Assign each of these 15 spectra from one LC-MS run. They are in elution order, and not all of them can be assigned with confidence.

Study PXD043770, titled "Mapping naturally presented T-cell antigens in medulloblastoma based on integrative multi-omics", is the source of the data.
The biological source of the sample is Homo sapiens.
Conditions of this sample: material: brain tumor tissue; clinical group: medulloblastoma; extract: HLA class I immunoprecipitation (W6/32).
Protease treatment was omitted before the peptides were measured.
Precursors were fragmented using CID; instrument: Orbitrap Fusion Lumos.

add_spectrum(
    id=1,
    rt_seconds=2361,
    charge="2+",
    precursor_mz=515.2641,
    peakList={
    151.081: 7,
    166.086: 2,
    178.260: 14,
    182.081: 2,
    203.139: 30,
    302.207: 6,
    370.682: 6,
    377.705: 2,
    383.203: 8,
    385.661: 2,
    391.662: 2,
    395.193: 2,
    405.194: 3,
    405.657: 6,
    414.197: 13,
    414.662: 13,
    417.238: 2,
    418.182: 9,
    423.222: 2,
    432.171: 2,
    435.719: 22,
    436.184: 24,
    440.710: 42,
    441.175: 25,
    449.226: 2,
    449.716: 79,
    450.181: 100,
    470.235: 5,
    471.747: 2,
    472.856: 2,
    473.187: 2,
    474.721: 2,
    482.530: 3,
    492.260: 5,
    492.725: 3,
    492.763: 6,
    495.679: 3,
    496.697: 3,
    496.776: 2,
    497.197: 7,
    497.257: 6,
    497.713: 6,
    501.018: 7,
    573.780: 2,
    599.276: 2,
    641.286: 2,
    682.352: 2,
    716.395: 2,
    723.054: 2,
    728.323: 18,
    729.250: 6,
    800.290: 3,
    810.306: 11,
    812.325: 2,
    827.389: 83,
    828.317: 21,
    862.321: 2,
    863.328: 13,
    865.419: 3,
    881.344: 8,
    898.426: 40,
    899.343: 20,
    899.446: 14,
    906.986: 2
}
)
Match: SPEREEVAL - confident
Share of listed intensity explained: 45%
Measured neutral mass: 1028.514 Da
Fragment assignments: 827.389 -> b7, 449.716 -> b8++, 440.710 -> b8-H2O++, 898.426 -> b8, 203.139 -> y2, 728.323 -> b6, 414.197 -> b7++, 383.203 -> PER internal, 302.207 -> y3, 470.235 -> b4, 405.194 -> b7-H2O++, 471.747 -> y8++, 423.222 -> y7++, 599.276 -> b5, 716.395 -> y6, 641.286 -> PEREE internal

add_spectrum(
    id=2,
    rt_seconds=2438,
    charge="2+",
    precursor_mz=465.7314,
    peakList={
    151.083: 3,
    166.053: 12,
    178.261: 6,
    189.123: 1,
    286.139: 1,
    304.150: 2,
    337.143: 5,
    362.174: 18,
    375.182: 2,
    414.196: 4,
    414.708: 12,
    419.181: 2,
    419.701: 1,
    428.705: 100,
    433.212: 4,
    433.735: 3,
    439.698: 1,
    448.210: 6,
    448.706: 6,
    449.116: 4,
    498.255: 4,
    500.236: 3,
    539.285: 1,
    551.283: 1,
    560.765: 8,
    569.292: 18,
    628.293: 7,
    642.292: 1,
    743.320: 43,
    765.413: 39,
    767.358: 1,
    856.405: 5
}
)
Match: VPVDSAPVM(+15.99) - fairly confident
Share of listed intensity explained: 30%
Measured neutral mass: 929.448 Da
Fragment assignments: 765.413 -> b8, 362.174 -> y3, 569.292 -> b6, 166.053 -> y1, 498.255 -> b5, 433.212 -> y4, 433.735 -> precursor-CH4SO++, 551.283 -> b6-H2O

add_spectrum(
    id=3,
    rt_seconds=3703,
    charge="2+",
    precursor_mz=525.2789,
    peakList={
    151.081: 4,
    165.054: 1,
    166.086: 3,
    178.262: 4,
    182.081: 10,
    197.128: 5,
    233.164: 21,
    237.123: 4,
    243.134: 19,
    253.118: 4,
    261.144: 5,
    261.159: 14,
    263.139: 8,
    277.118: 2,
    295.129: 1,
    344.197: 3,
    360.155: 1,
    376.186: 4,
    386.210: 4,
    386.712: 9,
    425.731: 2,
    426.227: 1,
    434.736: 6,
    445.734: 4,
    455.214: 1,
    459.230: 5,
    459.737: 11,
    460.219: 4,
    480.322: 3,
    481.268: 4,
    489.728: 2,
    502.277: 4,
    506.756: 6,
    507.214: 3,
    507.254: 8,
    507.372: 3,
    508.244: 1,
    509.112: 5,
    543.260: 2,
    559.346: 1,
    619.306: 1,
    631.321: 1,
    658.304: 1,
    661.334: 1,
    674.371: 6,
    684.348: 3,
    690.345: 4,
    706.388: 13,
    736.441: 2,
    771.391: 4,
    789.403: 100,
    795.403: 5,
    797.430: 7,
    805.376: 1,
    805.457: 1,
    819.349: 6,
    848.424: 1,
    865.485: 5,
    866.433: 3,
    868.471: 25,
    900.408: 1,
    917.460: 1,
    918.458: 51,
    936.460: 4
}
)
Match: LFDDKAVEI - confident
Share of listed intensity explained: 56%
Measured neutral mass: 1048.543 Da
Fragment assignments: 789.403 -> b7, 918.458 -> b8, 233.164 -> a2, 243.134 -> y2-H2O, 261.159 -> b2, 459.737 -> b8++, 674.371 -> y6, 261.144 -> y2, 936.460 -> y8, 771.391 -> b7-H2O, 460.219 -> y8-NH3++, 376.186 -> b3, 386.210 -> b7-H2O++, 690.345 -> b6, 559.346 -> y5, 619.306 -> b5

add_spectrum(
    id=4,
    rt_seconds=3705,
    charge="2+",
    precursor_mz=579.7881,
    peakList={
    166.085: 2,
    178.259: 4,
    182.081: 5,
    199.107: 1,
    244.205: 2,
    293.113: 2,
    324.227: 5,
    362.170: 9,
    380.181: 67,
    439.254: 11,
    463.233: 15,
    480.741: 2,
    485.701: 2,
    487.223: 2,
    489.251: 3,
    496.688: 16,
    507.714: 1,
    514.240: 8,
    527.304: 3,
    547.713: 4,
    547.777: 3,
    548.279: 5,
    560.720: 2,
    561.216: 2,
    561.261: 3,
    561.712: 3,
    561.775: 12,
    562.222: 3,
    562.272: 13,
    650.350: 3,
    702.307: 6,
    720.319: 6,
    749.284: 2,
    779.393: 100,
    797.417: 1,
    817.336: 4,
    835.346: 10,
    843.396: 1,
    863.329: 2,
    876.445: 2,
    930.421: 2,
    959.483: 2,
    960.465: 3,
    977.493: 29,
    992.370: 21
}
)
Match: LPIDPNEPTY - confident
Share of listed intensity explained: 66%
Measured neutral mass: 1157.562 Da
Fragment assignments: 779.393 -> b7, 380.181 -> y3, 977.493 -> b9, 439.254 -> b4, 835.346 -> y7, 362.170 -> y3-H2O, 702.307 -> y6-H2O, 720.319 -> y6, 324.227 -> b3, 182.081 -> y1, 817.336 -> y7-H2O, 650.350 -> b6, 960.465 -> b9-NH3, 930.421 -> y8-H2O, 959.483 -> b9-H2O, 876.445 -> b8, 199.107 -> PT internal

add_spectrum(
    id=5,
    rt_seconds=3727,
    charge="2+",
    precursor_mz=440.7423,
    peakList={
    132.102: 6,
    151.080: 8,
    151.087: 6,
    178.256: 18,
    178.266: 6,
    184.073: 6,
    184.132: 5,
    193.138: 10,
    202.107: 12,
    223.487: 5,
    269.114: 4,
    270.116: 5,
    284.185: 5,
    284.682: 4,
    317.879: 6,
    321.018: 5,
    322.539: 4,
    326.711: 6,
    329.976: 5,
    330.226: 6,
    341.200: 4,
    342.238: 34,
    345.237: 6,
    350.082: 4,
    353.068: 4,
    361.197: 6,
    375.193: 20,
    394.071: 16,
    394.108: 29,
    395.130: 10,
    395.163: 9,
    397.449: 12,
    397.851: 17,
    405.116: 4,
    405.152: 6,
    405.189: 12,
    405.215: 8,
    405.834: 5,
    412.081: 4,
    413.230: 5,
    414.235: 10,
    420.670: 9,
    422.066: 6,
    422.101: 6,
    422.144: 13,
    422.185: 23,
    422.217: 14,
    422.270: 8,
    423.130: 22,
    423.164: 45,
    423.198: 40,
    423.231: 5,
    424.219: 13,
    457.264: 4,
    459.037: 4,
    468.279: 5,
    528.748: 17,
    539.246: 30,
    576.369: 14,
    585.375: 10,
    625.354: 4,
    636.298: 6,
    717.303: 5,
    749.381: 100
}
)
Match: APSPADPLL - confident
Share of listed intensity explained: 27%
Measured neutral mass: 879.470 Da
Fragment assignments: 749.381 -> b8, 342.238 -> y3, 539.246 -> b6, 424.219 -> b5, 132.102 -> y1, 636.298 -> b7, 151.087 -> b2-H2O, 457.264 -> y4, 625.354 -> y6

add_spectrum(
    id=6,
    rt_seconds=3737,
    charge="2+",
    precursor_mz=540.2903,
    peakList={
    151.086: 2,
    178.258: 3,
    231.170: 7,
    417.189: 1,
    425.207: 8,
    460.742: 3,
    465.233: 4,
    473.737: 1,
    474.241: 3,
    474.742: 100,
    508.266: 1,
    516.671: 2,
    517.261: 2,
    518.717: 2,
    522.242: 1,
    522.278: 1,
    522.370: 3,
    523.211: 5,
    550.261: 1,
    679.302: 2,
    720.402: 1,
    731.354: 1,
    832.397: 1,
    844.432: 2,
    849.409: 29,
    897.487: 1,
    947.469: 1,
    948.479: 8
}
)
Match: HPDTVEGLVL - fairly confident
Share of listed intensity explained: 79%
Measured neutral mass: 1078.566 Da
Fragment assignments: 474.742 -> b9++, 849.409 -> b8, 425.207 -> b8++, 948.479 -> b9, 231.170 -> y2, 679.302 -> b6, 550.261 -> b5

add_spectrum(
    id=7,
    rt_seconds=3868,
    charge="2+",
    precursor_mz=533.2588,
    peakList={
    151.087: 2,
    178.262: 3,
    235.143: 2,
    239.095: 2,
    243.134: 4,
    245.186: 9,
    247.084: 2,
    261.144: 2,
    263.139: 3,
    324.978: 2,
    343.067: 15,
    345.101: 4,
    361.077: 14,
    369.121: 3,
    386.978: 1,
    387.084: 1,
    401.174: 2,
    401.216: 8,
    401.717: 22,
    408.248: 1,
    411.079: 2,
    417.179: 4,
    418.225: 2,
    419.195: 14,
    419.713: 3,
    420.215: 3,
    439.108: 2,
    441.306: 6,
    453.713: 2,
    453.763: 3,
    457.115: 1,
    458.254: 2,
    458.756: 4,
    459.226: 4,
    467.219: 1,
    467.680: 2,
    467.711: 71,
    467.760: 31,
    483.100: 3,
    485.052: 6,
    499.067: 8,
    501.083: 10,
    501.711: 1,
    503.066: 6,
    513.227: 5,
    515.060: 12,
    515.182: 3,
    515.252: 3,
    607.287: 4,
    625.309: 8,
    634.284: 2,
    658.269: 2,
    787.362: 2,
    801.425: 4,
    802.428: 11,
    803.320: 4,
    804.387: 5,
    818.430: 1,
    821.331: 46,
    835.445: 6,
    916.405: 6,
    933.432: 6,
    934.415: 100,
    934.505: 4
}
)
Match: NPETDTYIL - fairly confident
Share of listed intensity explained: 32%
Measured neutral mass: 1064.503 Da
Fragment assignments: 934.415 -> b8, 821.331 -> b7, 245.186 -> y2, 916.405 -> b8-H2O, 803.320 -> b7-H2O, 658.269 -> b6, 408.248 -> y3

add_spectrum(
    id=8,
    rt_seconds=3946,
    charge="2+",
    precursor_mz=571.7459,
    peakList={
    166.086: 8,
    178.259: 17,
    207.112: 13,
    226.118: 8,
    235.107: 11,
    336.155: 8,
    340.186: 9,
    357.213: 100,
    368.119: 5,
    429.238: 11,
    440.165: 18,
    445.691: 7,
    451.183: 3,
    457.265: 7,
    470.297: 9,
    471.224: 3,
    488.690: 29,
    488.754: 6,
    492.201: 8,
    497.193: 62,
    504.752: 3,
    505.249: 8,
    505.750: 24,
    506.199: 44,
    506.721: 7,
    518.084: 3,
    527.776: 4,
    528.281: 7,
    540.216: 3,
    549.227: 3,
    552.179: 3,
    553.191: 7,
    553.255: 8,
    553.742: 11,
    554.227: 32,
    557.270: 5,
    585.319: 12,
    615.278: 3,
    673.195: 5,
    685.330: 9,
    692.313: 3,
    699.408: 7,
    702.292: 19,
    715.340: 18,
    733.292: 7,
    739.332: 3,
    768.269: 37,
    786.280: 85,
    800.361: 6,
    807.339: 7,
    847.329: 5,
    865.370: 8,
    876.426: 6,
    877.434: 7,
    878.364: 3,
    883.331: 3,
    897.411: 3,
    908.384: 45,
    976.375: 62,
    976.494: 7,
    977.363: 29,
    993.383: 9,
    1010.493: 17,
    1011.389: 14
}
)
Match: FSQEEWTCL - leaning
Measured neutral mass: 1141.477 Da
Fragment assignments: 908.384 -> b7, 1011.389 -> b8, 207.112 -> a2, 235.107 -> b2, 993.383 -> b8-H2O, 336.155 -> y3, 492.201 -> b4, 807.339 -> b6
Probably mixed in: MPLEDM(+15.99)NEF/2 at m/z 571.23, with 166.086 -> y1, 471.224 -> b4, 733.292 -> b6, 847.329 -> b7, 976.375 -> b8

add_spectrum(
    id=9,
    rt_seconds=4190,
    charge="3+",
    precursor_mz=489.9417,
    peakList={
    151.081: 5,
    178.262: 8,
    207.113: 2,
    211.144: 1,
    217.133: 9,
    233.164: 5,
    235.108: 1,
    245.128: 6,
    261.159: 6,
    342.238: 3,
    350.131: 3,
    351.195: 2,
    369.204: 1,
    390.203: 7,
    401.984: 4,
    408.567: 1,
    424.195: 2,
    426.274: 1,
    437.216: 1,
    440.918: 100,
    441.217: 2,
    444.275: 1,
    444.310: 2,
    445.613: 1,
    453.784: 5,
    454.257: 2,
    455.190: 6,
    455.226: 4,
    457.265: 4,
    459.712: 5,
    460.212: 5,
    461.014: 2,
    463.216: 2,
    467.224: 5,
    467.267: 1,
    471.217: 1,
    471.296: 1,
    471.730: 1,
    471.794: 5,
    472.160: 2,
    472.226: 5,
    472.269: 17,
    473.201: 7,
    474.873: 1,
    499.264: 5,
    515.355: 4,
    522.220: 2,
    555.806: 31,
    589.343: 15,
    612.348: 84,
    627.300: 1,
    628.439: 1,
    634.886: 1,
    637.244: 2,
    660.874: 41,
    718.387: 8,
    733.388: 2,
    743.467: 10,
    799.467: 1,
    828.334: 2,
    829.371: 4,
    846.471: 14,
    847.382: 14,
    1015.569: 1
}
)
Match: FPIIRDQIFRY - fairly confident
Share of listed intensity explained: 56%
Measured neutral mass: 1466.803 Da
Fragment assignments: 440.918 -> y10+++, 612.348 -> y9++, 660.874 -> y10++, 555.806 -> y8++, 217.133 -> a2, 245.128 -> b2, 499.264 -> y7++, 408.567 -> y9+++, 471.296 -> b4

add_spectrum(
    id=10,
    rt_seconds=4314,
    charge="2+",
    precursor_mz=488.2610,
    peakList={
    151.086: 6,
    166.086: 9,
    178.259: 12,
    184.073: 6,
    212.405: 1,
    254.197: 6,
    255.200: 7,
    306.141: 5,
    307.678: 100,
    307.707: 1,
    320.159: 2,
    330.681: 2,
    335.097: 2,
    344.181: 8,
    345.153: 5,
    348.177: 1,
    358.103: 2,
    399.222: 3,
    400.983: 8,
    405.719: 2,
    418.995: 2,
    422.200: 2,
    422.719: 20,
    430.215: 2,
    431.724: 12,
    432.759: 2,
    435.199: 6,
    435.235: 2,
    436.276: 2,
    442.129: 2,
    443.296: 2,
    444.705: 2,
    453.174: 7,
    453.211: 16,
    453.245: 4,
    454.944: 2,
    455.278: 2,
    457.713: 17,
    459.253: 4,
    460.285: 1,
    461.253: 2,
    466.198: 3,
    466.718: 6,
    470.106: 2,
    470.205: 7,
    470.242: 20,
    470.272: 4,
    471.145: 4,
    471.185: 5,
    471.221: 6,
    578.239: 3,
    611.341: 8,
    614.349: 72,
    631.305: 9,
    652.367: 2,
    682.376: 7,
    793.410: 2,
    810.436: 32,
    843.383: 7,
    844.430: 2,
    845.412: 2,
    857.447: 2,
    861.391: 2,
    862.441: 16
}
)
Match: LPTADIAQF - confident
Share of listed intensity explained: 12%
Measured neutral mass: 974.507 Da
Fragment assignments: 810.436 -> b8, 166.086 -> y1, 611.341 -> b6, 682.376 -> b7, 793.410 -> b8-NH3, 845.412 -> y8-NH3

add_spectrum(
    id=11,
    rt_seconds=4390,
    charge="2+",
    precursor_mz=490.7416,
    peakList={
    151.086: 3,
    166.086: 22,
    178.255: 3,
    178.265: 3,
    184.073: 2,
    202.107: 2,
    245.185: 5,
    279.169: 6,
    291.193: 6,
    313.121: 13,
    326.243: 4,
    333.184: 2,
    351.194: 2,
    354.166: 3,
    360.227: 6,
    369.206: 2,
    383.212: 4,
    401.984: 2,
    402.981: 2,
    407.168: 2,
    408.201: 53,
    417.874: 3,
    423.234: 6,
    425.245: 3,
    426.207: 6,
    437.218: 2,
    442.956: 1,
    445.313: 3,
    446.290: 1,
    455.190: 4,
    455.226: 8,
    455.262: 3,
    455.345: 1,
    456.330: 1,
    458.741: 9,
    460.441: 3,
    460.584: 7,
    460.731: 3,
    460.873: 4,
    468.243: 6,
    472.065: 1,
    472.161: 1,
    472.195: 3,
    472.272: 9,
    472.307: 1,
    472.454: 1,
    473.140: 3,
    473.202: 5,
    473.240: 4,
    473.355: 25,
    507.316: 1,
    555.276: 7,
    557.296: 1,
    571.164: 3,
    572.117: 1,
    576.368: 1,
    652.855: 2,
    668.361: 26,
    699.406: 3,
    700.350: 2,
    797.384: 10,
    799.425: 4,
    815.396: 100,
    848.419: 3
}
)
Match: TPLGGEIM(+15.99)F - confident
Share of listed intensity explained: 44%
Measured neutral mass: 979.469 Da
Fragment assignments: 815.396 -> b8, 668.361 -> b7, 166.086 -> y1, 313.121 -> y2, 797.384 -> b8-H2O, 458.741 -> precursor-CH4SO++, 555.276 -> b6, 426.207 -> y3

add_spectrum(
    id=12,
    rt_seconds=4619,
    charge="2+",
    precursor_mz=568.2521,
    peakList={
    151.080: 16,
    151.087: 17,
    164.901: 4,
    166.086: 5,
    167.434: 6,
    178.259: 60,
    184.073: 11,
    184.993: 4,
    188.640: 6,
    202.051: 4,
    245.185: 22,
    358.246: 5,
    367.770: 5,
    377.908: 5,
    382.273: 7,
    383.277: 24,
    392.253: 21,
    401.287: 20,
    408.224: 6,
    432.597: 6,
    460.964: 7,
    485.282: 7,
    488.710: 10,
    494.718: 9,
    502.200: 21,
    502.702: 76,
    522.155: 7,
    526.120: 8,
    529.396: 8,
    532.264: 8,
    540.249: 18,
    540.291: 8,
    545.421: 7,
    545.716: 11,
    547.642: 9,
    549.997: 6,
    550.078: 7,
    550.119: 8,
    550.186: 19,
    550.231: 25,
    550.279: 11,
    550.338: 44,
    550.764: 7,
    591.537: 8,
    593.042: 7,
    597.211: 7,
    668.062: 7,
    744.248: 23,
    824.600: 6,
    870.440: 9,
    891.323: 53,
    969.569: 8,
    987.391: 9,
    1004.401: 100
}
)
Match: EPCPDSDFLL - fairly confident
Share of listed intensity explained: 26%
Measured neutral mass: 1134.490 Da
Fragment assignments: 1004.401 -> b9, 891.323 -> b8, 744.248 -> b7, 245.185 -> y2, 392.253 -> y3

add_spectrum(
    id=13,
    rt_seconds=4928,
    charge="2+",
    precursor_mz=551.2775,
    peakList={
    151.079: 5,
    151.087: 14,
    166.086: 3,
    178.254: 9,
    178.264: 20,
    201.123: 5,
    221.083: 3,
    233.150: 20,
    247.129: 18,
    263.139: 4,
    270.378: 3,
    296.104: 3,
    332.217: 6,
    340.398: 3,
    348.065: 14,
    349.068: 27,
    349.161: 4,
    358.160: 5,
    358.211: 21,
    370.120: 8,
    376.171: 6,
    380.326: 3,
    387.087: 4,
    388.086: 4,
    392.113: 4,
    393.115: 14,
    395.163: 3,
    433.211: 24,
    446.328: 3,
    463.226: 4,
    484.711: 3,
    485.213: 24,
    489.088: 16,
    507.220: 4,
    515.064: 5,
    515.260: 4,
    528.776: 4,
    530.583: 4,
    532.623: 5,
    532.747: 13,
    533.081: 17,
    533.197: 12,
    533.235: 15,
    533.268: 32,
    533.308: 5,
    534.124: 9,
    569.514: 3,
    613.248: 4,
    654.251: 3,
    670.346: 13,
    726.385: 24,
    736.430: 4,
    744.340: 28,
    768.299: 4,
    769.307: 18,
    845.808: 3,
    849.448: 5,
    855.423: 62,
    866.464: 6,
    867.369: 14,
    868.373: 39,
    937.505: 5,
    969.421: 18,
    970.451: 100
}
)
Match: FPIGPDVEDL - fairly confident
Share of listed intensity explained: 33%
Measured neutral mass: 1100.540 Da
Fragment assignments: 970.451 -> b9, 855.423 -> b8, 744.340 -> y7, 726.385 -> b7, 358.211 -> b3, 247.129 -> y2, 376.171 -> y3, 358.160 -> y3-H2O

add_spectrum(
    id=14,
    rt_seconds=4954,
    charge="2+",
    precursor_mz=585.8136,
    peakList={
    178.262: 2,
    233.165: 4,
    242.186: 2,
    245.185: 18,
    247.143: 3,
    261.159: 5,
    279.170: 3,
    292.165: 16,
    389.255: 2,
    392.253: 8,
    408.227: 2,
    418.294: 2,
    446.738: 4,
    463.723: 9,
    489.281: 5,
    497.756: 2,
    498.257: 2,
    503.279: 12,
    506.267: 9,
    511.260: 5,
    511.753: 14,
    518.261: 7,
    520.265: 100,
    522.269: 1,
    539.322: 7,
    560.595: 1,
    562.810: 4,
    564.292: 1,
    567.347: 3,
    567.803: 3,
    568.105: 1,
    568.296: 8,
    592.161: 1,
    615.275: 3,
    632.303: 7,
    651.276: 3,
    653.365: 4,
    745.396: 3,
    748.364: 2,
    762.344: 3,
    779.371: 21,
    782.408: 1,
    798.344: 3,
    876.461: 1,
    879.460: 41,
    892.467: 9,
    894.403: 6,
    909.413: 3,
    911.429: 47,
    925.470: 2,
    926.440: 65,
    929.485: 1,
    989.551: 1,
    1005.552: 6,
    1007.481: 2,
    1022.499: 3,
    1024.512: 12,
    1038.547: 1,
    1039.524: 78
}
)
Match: KYPENFFLL - confident
Share of listed intensity explained: 74%
Measured neutral mass: 1169.613 Da
Fragment assignments: 520.265 -> b8++, 1039.524 -> b8, 926.440 -> b7, 879.460 -> y7, 779.371 -> b6, 245.185 -> y2, 292.165 -> b2, 511.753 -> b8-NH3++, 1024.512 -> y8-H2O, 463.723 -> b7++, 392.253 -> y3, 632.303 -> b5, 518.261 -> b4, 539.322 -> y4, 511.260 -> b8-H2O++, 261.159 -> FL internal, 233.165 -> FL-CO internal, 653.365 -> y5, 615.275 -> b5-NH3, 1022.499 -> b8-NH3, 762.344 -> b6-NH3, 909.413 -> b7-NH3, 748.364 -> PENFFL internal, 408.227 -> FFL internal, 782.408 -> y6, 522.269 -> NFFL internal

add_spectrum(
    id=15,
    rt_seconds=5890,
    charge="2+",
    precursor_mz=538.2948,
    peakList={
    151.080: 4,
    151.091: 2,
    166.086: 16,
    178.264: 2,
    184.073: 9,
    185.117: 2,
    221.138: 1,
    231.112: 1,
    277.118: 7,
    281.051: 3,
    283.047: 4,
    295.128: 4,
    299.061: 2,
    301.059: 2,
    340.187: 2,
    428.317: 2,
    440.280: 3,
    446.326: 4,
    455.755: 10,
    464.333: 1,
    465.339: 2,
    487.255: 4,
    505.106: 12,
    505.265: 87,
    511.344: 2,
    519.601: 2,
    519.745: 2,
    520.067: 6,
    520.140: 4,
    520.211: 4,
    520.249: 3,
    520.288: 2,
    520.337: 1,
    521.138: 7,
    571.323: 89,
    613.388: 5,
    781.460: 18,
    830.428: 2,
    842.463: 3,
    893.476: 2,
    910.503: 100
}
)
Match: VPFNIPLEF - fairly confident
Share of listed intensity explained: 75%
Measured neutral mass: 1074.575 Da
Fragment assignments: 910.503 -> b8, 571.323 -> b5, 505.265 -> y4, 781.460 -> b7, 166.086 -> y1, 277.118 -> y2-H2O, 295.128 -> y2, 487.255 -> y4-H2O, 893.476 -> b8-NH3, 340.187 -> PLE internal